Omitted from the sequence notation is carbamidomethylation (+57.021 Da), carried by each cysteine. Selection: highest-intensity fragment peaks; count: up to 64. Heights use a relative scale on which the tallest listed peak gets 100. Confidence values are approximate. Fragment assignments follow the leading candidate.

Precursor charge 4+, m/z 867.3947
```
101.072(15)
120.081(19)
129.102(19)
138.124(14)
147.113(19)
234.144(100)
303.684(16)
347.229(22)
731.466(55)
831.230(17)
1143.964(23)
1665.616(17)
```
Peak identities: 147.113 = y_1 +K, 234.144 = y_2 +S, 347.229 = y_3 +I, 731.466 = y_7, 1143.964 = b_20^2+, 129.102 = y_1-18, 101.072 = Q immonium, 120.081 = F immonium
Proposed peptides:
1. ECEHCDCLQGFQLTHSLGGGTGSGM(ox)GTLLISK, 0.60
Observed mass: 3465.550 Da

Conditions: Taxonomy: Mus musculus. Recorded for this sample: strain: mHippoE-2; material: hippocampal cell line lysate; extract: RNA pulldown, streptavidin-agarose, biotin elution. Cleaved with trypsin. Analysis was carried out on Q Exactive HF.